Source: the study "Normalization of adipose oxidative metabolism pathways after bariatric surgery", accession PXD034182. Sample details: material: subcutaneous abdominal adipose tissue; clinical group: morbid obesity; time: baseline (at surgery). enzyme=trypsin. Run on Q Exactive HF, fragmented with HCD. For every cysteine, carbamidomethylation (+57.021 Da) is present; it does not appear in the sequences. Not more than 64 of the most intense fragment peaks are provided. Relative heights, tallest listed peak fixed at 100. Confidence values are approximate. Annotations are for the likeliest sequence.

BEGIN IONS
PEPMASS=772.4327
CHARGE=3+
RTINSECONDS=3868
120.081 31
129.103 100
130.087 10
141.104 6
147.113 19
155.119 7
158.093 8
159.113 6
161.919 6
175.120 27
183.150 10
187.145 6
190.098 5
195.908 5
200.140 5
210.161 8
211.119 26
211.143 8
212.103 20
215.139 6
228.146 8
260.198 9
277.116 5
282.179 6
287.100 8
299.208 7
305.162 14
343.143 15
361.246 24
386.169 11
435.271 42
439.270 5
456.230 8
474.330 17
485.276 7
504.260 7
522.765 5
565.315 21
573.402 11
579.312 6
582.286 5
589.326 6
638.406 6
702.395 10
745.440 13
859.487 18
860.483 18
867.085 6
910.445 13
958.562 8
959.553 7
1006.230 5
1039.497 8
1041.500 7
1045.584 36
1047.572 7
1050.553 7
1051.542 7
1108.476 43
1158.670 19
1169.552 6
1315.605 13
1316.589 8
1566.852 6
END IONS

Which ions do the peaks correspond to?
y1-H2O at 129.103, y10 at 1045.584, y3 at 361.246, y1 at 147.113, y11 at 1158.670, y8 iso1 at 860.483, y8 at 859.487, y4 at 474.330, int PNM at 343.143, y7 at 745.440, y5 at 573.402, int VNGD at 386.169, y1-NH3 at 130.087, b7 at 702.395, y2 at 260.198, y9 at 958.562, int NGD at 287.100, b2-H2O at 210.161, int PNMI at 456.230, b2-NH3 at 211.143, b3 at 299.208, b3-NH3 at 282.179, b11²⁺ at 579.312, b3-H2O²⁺ at 141.104, b5-CH4SO at 439.270, b10²⁺ at 522.765

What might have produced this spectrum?
KVAGM[Oxidation]AKPNMIISVNGDVITIK
Probability: 90%
Lower-ranked matches: KVAGMAKPNM[Oxidation]IISVNGDVITIK, 10%